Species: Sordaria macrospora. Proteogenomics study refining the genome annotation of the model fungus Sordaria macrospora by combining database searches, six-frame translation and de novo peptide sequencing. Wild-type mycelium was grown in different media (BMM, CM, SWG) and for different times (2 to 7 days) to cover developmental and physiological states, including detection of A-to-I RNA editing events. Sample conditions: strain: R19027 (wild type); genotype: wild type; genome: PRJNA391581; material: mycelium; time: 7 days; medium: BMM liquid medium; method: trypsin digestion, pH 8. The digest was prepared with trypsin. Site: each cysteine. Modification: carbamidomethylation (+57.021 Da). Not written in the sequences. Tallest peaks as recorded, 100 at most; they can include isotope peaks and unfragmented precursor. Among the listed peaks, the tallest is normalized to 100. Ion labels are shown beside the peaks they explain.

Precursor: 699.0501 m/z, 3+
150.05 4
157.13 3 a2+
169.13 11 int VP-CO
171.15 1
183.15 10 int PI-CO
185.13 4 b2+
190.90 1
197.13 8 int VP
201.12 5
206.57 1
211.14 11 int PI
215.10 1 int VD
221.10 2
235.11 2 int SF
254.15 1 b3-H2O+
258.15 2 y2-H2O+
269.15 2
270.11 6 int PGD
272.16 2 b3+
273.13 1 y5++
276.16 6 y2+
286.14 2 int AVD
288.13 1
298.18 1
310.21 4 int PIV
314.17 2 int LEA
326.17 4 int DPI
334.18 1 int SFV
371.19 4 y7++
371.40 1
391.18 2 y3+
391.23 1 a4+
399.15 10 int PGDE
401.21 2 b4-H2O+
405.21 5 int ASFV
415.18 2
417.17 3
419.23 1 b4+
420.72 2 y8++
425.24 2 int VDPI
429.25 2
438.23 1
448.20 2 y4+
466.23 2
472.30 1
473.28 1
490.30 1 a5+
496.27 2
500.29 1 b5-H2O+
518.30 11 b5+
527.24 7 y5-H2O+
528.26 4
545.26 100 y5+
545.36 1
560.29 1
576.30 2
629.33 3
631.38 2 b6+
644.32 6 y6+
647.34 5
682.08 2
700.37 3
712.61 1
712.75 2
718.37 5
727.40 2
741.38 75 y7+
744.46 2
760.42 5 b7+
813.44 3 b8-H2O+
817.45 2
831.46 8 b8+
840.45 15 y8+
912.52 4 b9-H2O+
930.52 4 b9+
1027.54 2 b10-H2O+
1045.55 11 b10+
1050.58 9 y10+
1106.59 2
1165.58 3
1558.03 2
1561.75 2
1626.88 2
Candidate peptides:
1. IASFVLEAVDPIVPVPGDEK - 0.99
Modifications: none
Elemental formula: C97H155N21O30
Explained intensity: 83%
Backbone bonds with an ion: 16 of 19
Protein: Uncharacterized protein (SMACR_03141, A0A8S8ZUA6)
Protein's organism: Sordaria macrospora
Neutral mass: 2094.128 Da